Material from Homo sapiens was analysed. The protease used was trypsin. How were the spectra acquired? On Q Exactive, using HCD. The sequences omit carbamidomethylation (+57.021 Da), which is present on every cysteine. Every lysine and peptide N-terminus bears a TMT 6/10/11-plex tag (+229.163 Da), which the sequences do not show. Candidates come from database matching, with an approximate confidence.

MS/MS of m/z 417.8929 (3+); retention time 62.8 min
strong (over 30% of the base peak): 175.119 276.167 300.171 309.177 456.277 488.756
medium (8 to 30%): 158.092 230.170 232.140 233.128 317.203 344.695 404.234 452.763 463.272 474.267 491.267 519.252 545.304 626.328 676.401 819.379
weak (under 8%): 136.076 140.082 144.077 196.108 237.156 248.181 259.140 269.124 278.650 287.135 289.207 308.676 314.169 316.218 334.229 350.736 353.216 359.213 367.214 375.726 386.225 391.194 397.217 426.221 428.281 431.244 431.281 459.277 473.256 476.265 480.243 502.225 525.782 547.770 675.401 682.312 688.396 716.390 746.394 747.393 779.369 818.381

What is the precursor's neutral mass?
1250.657 Da. Working: subtract the proton mass 1.00728 from the m/z, then multiply by 3.

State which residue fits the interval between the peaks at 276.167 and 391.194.
Delta = 115.027; match: aspartate (D) (residue mass 115.027).

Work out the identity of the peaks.
y1 +R 175.119 | y2 +T 276.167 | y3 +D 391.194 | y4 +Q 519.252 | y5 +Y 682.312 | y6 +P 779.369 | b1 +S 317.203 | b2^2+ +R 237.156 | b4^2+ +PY 367.214 | b5^2+ +Q 431.244 | b6^2+ +D 488.756 | y1-NH3 158.092 | y2-NH3 259.140 | y4-NH3 502.225 | b2-NH3 456.277 | b4-NH3 716.390 | b6-NH3^2+ 480.243 | a1 289.207 | Imm-Y 136.076 | intact tag 230.170

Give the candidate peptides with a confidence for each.
* SRPYQDTR (near certain)

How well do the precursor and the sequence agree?
m/z calculated: 417.8930. Resulting error: -0.1 ppm.

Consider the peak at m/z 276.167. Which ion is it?
m/z 276.167 is due to y2, that is, the last 2 residues (TR), charge 1+.

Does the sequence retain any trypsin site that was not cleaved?
None were missed.